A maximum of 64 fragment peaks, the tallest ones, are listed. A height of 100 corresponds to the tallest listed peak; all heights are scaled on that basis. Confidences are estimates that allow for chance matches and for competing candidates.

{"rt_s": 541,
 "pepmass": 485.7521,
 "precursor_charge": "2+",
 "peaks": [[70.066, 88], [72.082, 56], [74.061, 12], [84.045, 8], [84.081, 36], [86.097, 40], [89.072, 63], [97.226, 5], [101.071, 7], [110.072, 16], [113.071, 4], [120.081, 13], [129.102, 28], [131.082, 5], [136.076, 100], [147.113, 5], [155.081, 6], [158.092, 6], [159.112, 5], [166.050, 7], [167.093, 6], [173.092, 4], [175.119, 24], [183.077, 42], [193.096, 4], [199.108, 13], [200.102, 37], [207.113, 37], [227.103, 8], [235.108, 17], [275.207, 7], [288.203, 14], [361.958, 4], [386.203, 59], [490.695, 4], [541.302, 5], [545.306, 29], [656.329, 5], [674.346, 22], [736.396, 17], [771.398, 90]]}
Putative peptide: AQPEGAEIR
Probability correct: 99%
Elemental formula: C40H67N13O15; Calculated mass: 969.4880 Da; Matched intensity: 51%; Bond coverage: 5 of 8; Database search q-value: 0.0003; Order not fixed by the main ion series: A1-Q2, G5-E7
Ions assigned: 771.398 = y7; 70.066 = Imm-P; 386.203 = y7^2; 183.077 = b2-17; 86.097 = Imm-L/I; 200.102 = b2; 545.306 = y5; 175.119 = y1; 674.346 = y6; 288.203 = y2; 199.108 = internal PE-28; 227.103 = internal PE; 84.045 = Imm-E-18; 101.071 = Imm-Q; 158.092 = y1-17

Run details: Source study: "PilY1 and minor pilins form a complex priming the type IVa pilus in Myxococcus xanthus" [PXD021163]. Origin (species): Myxococcus xanthus DK 1622. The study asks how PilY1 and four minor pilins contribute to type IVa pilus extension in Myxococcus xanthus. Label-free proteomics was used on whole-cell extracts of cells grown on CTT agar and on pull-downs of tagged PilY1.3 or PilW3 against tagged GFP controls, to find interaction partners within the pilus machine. Sample conditions: strain: DK1622 derivative. Protease used: trypsin. Spectrometer: Q Exactive.